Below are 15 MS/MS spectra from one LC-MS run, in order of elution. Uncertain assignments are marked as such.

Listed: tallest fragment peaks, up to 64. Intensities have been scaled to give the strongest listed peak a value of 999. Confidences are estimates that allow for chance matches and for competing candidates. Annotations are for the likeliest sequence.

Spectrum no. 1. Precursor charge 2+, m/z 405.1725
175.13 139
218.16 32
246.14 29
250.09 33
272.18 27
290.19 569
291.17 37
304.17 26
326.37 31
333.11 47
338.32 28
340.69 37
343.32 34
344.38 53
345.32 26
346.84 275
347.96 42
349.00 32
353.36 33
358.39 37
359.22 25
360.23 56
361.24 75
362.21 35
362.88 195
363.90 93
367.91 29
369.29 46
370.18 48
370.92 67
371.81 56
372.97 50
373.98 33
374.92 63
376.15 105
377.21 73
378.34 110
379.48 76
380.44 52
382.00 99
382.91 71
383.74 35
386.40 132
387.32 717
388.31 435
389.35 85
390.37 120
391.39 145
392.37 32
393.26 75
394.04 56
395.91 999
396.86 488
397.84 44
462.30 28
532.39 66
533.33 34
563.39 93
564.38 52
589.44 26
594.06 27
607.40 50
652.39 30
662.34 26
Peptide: none found

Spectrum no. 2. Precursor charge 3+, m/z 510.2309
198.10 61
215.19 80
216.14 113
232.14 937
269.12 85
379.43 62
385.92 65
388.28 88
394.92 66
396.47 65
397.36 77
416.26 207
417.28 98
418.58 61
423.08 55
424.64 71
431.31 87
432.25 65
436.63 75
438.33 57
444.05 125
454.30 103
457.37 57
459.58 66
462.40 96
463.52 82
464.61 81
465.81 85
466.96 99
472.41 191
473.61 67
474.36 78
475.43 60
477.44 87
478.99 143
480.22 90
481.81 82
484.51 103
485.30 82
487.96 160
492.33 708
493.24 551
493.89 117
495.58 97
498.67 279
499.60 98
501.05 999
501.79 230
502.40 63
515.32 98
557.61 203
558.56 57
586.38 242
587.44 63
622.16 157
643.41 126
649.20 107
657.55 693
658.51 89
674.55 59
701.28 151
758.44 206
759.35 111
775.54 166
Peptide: not identified

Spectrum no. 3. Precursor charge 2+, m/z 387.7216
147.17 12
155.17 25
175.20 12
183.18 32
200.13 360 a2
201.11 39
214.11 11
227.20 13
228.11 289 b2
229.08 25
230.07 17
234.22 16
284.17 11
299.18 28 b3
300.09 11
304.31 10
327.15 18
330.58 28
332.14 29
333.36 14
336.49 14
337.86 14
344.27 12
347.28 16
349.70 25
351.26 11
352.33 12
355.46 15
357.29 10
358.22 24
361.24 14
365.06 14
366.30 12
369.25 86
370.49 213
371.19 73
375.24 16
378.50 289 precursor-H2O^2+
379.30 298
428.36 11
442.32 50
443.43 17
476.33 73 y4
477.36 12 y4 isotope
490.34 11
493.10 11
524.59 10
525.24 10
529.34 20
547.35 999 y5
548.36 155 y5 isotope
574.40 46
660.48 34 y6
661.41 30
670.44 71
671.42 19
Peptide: NLAEISK
Probability: 85%
Modified residues: none
Error: +0.4 ppm
Intensity explained: 60%

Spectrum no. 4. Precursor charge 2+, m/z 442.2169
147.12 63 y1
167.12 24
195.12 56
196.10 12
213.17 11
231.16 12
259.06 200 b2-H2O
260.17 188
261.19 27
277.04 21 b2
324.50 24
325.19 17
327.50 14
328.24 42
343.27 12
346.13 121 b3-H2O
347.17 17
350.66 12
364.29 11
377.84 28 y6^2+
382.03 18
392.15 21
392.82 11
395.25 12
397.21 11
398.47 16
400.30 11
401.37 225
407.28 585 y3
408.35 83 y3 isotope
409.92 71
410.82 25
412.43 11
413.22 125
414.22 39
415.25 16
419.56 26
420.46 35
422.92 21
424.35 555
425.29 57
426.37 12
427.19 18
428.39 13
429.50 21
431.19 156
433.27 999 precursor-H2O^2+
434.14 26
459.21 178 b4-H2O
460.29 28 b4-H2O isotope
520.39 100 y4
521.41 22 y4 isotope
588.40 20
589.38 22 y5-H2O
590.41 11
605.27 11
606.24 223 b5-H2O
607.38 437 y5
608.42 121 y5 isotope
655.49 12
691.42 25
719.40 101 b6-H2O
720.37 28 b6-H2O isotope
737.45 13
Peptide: EM[+15.9949]SIM[+15.9949]IK
Probability: 98%
Modified residues: oxidation on M2 and oxidation on M5
Error: +0.2 ppm
Intensity explained: 61%
Organism: Clostridioides difficile

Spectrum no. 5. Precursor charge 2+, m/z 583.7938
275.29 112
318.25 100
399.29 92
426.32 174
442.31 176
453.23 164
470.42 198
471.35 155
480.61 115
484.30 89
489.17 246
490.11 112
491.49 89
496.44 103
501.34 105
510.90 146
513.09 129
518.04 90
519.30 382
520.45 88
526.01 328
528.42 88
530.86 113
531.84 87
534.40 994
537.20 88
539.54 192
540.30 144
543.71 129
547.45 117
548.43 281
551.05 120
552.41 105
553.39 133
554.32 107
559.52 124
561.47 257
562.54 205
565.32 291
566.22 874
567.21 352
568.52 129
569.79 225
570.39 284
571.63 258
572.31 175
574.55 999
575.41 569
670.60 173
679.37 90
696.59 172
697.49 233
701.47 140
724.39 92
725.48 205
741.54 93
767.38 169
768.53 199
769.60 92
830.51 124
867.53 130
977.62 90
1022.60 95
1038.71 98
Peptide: not identified

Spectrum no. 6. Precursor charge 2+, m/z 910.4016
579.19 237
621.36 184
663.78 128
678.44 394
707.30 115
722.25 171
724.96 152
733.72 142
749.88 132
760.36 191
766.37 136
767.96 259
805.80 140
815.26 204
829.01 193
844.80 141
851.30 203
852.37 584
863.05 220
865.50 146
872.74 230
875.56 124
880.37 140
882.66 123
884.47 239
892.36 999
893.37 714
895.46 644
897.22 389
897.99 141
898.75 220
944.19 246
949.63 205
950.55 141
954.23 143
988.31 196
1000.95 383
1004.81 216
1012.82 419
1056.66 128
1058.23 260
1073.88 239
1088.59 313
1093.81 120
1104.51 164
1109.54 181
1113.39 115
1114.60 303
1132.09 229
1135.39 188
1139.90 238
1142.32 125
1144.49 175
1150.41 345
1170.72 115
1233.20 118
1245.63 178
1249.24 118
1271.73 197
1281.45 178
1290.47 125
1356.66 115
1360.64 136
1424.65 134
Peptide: no reliable match

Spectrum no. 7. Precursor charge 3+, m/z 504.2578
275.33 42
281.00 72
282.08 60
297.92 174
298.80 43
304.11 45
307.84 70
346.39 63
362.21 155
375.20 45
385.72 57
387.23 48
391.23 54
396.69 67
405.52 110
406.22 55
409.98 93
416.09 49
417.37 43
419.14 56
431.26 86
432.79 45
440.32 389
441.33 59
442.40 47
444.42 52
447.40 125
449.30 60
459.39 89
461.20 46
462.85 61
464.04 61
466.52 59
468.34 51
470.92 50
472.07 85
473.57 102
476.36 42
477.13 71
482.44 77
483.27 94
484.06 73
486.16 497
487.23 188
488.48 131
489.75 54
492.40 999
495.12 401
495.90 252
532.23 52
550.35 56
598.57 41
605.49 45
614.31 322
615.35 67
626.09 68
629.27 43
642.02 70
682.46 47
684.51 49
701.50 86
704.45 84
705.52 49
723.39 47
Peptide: no reliable match

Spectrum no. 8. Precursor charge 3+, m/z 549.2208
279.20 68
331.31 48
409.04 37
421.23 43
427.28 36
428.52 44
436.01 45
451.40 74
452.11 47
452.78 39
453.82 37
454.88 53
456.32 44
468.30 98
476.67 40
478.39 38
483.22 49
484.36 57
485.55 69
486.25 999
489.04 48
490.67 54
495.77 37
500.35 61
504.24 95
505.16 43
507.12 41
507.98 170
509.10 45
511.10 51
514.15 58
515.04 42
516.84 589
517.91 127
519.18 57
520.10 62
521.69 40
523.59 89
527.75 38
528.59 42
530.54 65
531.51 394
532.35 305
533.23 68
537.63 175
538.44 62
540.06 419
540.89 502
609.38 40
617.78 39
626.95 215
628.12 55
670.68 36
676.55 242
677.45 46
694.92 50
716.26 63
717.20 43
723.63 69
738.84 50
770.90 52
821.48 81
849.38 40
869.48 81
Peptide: unknown

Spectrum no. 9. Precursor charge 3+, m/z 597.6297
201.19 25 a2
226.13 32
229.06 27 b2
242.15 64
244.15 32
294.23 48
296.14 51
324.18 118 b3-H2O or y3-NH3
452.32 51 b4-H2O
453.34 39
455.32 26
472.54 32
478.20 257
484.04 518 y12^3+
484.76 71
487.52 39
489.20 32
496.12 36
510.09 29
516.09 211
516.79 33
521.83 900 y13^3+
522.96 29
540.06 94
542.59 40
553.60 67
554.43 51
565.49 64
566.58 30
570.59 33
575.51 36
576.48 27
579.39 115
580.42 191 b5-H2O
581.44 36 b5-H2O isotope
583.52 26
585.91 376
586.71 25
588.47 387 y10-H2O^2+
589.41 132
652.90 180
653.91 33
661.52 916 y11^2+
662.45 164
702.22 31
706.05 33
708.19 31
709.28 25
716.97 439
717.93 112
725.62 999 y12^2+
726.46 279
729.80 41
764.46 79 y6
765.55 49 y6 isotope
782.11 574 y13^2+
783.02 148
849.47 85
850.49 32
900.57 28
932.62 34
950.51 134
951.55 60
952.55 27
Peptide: EVIQQSDQVYIM[+15.9949]GHK
Probability: 95%
Modified residues: oxidation on M12
Error: +0.2 ppm
Intensity explained: 54%

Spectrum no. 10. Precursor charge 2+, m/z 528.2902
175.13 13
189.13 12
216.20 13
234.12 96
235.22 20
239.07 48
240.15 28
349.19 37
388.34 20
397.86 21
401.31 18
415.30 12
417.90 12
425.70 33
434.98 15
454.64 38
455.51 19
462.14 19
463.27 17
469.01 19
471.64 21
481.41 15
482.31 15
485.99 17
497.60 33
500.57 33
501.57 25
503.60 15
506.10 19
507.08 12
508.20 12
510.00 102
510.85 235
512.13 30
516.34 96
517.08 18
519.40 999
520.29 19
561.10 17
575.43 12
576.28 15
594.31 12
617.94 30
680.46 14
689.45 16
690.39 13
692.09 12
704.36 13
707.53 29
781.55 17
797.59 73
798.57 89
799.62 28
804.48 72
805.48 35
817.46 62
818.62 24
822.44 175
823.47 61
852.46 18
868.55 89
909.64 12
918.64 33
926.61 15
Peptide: unassigned

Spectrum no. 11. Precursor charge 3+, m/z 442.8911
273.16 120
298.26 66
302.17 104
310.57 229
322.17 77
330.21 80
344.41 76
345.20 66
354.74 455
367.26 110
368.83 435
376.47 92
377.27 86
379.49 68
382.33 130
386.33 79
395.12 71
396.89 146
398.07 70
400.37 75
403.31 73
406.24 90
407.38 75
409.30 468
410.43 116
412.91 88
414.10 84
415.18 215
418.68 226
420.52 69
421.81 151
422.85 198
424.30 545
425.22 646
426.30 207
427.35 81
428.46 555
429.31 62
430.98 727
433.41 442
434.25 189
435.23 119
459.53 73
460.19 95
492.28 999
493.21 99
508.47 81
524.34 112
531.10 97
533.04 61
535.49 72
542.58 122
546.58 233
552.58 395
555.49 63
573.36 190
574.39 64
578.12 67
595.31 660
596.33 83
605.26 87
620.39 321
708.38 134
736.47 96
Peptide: none found

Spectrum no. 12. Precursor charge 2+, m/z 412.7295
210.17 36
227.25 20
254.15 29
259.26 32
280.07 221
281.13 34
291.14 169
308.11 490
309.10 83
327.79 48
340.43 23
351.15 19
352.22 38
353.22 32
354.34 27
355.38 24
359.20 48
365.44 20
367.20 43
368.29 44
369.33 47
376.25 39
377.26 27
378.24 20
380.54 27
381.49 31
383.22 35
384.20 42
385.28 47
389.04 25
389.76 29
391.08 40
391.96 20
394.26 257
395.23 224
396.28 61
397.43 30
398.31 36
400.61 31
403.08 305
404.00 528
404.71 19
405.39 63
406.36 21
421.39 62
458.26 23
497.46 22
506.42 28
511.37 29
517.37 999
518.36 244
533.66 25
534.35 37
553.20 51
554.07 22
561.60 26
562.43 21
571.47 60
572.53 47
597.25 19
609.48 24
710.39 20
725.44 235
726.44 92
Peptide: none found

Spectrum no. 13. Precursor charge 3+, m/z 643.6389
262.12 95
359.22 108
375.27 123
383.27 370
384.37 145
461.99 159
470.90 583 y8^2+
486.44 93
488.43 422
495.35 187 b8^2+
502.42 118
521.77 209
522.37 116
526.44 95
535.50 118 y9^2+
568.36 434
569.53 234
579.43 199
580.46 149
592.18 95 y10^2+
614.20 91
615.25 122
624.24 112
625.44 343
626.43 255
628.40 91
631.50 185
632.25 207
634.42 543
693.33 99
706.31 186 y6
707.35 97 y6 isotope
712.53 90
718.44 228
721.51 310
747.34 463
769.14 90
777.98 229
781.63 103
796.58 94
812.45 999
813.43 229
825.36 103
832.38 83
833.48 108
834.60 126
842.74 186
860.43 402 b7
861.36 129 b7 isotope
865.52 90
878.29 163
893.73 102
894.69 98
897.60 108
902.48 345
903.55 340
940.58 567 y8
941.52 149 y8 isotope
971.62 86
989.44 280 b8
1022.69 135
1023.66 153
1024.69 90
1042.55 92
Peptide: LMM[+15.9949]ILKNEFSDADEEK
Probability: 30%
Alternatives: LM[+15.9949]MILKNEFSDADEEK (15%)
The peaks do not settle the modification site.

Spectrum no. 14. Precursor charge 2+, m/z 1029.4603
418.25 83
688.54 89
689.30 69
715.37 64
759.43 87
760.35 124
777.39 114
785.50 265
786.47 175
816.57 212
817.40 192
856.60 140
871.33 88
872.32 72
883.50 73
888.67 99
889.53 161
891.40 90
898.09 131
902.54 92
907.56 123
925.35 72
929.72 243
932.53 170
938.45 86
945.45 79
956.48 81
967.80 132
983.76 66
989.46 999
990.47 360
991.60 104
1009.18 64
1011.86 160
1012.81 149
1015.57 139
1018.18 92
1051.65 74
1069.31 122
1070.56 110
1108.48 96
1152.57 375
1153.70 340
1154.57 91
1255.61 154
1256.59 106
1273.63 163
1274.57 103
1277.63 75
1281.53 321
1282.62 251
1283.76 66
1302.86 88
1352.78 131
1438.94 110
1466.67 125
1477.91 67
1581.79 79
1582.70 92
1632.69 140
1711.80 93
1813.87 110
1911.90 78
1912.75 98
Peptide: no confident match

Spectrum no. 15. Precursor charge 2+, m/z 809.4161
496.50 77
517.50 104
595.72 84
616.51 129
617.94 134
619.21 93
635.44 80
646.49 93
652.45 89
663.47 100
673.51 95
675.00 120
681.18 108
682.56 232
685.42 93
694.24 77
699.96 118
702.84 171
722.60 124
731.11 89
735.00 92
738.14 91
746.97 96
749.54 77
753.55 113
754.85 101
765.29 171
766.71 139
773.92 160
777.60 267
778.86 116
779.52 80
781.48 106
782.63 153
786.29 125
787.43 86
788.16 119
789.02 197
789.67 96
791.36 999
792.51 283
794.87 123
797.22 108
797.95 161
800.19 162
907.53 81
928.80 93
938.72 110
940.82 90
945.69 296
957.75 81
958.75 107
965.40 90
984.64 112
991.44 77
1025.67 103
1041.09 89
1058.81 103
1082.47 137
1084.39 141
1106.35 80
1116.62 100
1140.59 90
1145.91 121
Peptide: no confident match

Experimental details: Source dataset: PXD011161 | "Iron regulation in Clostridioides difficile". Organism: Clostridioides difficile 050-P50-2011. Sample details: material: cells (cytoplasmic proteome); genotype: wild type; treatment: high iron; dose: 15 µM iron; time: exponential growth phase; medium: Clostridium difficile minimal medium (CDMM). The peptides come from proteins digested with trypsin. Setup: LTQ Orbitrap Elite, CID. The fragment scans are low resolution (about ±0.5 m/z).